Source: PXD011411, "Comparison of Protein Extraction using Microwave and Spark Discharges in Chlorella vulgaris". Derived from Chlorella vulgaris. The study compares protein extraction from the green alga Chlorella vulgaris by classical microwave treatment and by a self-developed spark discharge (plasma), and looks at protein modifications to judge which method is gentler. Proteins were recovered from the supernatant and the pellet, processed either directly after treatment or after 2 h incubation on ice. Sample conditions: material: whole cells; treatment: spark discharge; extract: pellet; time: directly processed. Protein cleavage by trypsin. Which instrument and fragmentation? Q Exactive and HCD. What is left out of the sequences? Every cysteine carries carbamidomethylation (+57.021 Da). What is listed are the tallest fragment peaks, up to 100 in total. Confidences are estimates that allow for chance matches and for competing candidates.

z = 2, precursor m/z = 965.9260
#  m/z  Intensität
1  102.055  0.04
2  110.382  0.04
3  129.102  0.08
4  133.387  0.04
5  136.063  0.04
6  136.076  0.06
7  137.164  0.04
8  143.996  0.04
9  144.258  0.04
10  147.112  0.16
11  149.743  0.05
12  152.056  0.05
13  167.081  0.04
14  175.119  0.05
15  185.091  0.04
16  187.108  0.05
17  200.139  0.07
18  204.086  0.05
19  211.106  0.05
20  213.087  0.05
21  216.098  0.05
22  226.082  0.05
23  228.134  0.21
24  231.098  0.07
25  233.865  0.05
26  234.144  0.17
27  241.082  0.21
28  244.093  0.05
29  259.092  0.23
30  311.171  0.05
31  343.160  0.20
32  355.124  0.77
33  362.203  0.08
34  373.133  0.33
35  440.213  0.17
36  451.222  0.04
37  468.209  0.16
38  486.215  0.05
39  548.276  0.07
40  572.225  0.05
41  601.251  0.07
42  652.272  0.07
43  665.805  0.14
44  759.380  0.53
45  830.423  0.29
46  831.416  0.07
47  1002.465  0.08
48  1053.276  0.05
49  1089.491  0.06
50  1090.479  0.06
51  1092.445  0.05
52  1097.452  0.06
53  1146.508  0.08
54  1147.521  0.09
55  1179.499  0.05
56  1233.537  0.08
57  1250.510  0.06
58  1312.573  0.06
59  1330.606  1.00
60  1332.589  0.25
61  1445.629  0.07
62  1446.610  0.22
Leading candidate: EENLDPSGSGDAPNWQSK, 99%
Modifications: none; Elemental formula: C80H119N23O33; Precursor mass error: +1.8 ppm; Cleavages seen: 14 of 17; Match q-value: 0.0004
Assignments:
m/z 147.112: y1
m/z 234.144: y2
m/z 362.203: y3
m/z 548.276: y4
m/z 759.380: y6
m/z 830.423: y7
m/z 1002.465: y9
m/z 1089.491: y10
m/z 1146.508: y11
m/z 1233.537: y12
m/z 1330.606: y13
m/z 665.805: y13 2+
m/z 1445.629: y14
m/z 259.092: b2
m/z 373.133: b3
m/z 486.215: b4
m/z 601.251: b5
m/z 129.102: y1-H2O
m/z 1312.573: y13-H2O
m/z 241.082: b2-H2O
m/z 355.124: b3-H2O
m/z 468.209: b4-H2O
m/z 102.055: a1
m/z 231.098: a2
m/z 167.081: internal-PS-H2O
m/z 185.091: internal-PS
m/z 200.139: internal-NL-CO
m/z 213.087: internal-DP
m/z 216.098: internal-QS
m/z 226.082: internal-EN-H2O
m/z 228.134: internal-NL
m/z 244.093: internal-EN
m/z 343.160: internal-NLD
m/z 440.213: internal-NLDP
m/z 1147.521: y11 isotope